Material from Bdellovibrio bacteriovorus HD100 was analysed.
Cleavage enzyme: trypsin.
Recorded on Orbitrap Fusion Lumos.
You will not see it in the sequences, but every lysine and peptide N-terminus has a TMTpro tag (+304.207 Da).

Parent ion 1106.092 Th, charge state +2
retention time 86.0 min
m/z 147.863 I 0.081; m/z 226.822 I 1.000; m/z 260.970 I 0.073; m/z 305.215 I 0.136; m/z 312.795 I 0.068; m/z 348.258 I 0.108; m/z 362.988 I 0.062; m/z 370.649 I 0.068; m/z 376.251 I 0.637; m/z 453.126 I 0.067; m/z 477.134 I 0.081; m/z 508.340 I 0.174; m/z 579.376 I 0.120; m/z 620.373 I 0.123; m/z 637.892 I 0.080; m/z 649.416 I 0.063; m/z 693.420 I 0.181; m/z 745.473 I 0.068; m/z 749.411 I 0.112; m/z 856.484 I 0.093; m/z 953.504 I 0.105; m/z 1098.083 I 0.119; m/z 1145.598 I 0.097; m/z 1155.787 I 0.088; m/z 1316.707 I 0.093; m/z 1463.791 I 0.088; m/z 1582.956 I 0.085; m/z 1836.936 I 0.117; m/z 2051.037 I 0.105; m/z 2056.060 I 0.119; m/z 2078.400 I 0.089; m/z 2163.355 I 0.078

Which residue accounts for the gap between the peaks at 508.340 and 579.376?
The gap equals 71.036 and corresponds to alanine (A), which has a residue mass of 71.037.

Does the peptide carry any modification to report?
No modifications to list.

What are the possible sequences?
APFEFGLGMTYNAGK
Chance of being right: 0.99

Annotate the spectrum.
b1 376.25; y4 693.42; y2 508.34; intact tag 305.22; b3 620.37; y3 579.38; b4 749.41; a1 348.26; b6 953.50; y8 1145.60; y5 856.48